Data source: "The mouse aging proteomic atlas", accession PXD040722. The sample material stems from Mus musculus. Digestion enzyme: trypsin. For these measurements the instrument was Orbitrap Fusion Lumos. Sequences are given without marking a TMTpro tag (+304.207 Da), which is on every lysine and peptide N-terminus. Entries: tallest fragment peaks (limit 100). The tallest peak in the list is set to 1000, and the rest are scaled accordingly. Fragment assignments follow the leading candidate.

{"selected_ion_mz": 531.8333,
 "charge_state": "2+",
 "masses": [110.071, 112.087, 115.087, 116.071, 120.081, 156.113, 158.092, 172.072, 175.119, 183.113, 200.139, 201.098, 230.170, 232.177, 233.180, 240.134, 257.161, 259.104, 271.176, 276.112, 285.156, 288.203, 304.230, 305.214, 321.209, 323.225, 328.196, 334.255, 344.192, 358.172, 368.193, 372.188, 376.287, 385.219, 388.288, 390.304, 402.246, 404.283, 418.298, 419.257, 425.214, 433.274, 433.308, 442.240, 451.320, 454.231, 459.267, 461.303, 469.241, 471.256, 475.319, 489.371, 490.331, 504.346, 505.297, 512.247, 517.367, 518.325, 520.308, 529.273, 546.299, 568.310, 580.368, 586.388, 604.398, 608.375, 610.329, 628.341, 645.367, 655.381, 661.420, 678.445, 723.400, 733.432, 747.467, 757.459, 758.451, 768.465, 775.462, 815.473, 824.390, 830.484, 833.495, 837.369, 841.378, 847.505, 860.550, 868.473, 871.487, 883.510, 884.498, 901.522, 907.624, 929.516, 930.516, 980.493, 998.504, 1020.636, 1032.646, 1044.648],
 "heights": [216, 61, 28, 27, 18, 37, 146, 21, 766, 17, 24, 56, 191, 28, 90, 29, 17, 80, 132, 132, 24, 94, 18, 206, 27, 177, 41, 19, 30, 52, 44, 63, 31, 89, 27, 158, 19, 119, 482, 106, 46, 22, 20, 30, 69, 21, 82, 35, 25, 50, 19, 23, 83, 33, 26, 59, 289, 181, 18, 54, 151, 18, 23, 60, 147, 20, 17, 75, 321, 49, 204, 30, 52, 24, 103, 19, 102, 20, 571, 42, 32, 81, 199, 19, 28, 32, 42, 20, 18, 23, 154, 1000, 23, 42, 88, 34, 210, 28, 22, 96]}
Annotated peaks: y(1) +R 175.119, y(2) +L 288.203, y(3) +N 402.246, y(4) +G 459.267, y(5) +S 546.299, y(6) +V 645.367, b(1) +I 418.298, b(2) +V 517.367, b(3) +S 604.398, b(4) +G 661.420, b(5) +N 775.462, y(1)-NH3 158.092, y(2)-NH3 271.176, y(3)-NH3 385.219, y(4)-NH3 442.240, y(5)-NH3 529.273, y(6)-NH3 628.341, b(3)-H2O 586.388, b(5)-H2O 757.459, a(1) 390.304, a(2) 489.371, a(5) 747.467, int. GN 172.072, int. SGN 259.104, int. GNL 285.156, int. VSGN 358.172, int. SGNL 372.188, immonium R-NH3 112.087, tag ion 305.214
What it could be:
#1 IVSGNLR [very high, 99%]
Elemental formula: C40[13C]7H84N12[15N]2O13
Calculated mass: 1061.6518 Da
Mass error: +0.2 ppm
Protein match: UTP--glucose-1-phosphate uridylyltransferase (Ugp2, Q91ZJ5)
Residues: 498-504
Protein's organism: Mus musculus
Order not fixed by the main ion series: none